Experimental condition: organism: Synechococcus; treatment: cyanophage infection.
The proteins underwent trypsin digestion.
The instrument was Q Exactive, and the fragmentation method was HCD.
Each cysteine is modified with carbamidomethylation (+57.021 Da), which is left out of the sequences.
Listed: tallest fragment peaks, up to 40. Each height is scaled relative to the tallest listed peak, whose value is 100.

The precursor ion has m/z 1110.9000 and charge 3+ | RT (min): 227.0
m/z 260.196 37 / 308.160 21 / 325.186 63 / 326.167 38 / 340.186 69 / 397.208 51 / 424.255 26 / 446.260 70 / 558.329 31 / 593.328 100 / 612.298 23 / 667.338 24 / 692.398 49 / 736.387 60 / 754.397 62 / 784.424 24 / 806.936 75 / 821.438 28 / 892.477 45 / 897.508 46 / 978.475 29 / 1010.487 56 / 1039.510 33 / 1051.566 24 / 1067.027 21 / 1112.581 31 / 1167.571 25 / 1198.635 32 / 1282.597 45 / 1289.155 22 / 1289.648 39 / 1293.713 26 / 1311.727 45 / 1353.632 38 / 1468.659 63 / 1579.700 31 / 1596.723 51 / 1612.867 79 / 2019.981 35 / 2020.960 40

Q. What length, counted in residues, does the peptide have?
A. Residue count: 30.

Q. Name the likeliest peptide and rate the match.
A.
- ELTAPLEPSLFLPLNVQDADQM[Oxidation]AEVFGEIK: 0.99

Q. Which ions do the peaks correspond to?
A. 260.20 [y(2)], 446.26 [y(4)], 593.33 [y(5)], 692.40 [y(6)], 821.44 [y(7)], 892.48 [y(8)], 1039.51 [y(9)], 1167.57 [y(10)], 1282.60 [y(11)], 1353.63 [y(12)], 1468.66 [y(13)], 1596.72 [y(14)], 2019.98 [y(18)], 1010.49 [y(18)^2+], 1067.03 [y(19)^2+], 1289.16 [y(23)^2+], 754.40 [b(7)], 1051.57 [b(10)], 1198.64 [b(11)], 1311.73 [b(12)], 1579.70 [y(14)-NH3], 326.17 [b(3)-H2O], 397.21 [b(4)-H2O], 736.39 [b(7)-H2O], 1293.71 [b(12)-H2O], 325.19 [int. PLN], 340.19 [int. PLE], 424.26 [int. PLNV], 558.33 [int. PSLFL], 667.34 [int. PLNVQD], 1289.65 [y(23)^2+ isotope]

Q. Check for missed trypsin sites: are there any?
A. Zero.

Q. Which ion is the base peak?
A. m/z 593.328 is y(5): the last 5 residues (FGEIK), charge 1+.